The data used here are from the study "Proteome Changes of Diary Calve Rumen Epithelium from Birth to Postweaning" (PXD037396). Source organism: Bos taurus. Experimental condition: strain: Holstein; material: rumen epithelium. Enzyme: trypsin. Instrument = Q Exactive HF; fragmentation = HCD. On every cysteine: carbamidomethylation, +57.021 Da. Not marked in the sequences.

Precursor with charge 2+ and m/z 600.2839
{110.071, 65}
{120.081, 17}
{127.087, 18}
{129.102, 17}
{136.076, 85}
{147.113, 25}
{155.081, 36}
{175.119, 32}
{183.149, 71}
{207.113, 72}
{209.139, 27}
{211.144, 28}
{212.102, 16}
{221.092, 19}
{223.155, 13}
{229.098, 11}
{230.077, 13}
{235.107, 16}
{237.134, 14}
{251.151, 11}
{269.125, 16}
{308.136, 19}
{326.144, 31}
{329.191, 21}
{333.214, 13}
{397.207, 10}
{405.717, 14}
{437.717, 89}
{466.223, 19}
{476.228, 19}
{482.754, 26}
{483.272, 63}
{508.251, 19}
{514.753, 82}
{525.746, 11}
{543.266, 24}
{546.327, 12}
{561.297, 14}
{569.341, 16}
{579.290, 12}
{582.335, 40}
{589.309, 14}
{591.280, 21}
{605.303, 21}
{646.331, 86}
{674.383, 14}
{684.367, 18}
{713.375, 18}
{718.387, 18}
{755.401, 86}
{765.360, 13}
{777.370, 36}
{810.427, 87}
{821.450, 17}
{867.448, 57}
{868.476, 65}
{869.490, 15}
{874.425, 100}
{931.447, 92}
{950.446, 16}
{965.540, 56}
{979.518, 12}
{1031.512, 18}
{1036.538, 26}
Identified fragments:
m/z 175.119: y1+
m/z 212.102: int. GGP
m/z 269.125: b4+
m/z 308.136: b5-H2O+
m/z 326.144: b5+
m/z 329.191: y3+
m/z 405.717: y8-CH4SO++
m/z 437.717: y8++
m/z 466.223: y9++
m/z 476.228: y4+
m/z 482.754: y10-CH4SO++
m/z 514.753: y10++
m/z 543.266: y11++
m/z 582.335: y6-CH4SO+
m/z 589.309: y5+
m/z 591.280: precursor-H2O++
m/z 646.331: y6+
m/z 713.375: y7-CH4SO+
m/z 777.370: y7+
m/z 810.427: y8-CH4SO+
m/z 867.448: y9-CH4SO+
m/z 874.425: y8+
m/z 931.447: y9+
First choice: GGGPGPMGLM[Oxidation]GPR
Est. probability: 99%
Not ruled out: n/a
Modified residues: oxidation on M10 | Molecular formula: C49H82N16O15S2 | Theoretical neutral mass: 1198.5587 Da | Mass error: -4.5 ppm | Explained intensity: 46% | Backbone bonds with an ion: 10 of 12 | Source protein: Collagen alpha-2(I) chain (COL1A2, P02465) | Protein positions: 85-97 | Species: Bos taurus
Apparently also in the isolation window: AYPLADAHLTK (2+, m/z 600.32): y1+ 147.113, b2+ 235.107, y5+ 569.341, y6+ 684.367, y7+ 755.401, y9+ 965.540